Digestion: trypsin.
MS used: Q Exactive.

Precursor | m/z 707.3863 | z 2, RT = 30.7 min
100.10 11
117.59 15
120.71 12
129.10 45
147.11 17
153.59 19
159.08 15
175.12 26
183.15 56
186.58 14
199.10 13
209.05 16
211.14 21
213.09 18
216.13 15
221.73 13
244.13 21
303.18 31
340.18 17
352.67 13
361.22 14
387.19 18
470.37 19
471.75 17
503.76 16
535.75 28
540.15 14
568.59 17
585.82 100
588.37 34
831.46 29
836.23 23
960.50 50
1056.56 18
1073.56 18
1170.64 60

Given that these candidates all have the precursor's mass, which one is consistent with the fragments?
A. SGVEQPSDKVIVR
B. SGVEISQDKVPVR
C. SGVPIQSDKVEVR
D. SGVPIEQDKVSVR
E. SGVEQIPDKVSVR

(D)
In terms of matched b and y ions, the counts are 4 for A, 4 for B, 5 for C, 8 for D and 6 for E.

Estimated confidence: very high, 99%
What each peak is:
- 175.12: y1 +R
- 361.22: y3 +SV
- 588.37: y5 +KV
- 831.46: y7 +QD
- 960.50: y8 +E
- 1170.64: y10 +PI
- 585.82: y10(2+)
- 244.13: b3 +SGV
- 471.75: y8-18(2+)
- 1056.56: y9-17
- 216.13: a3
- 183.15: int(PI-28)
- 211.14: int(PI)
- 340.18: int(PIE)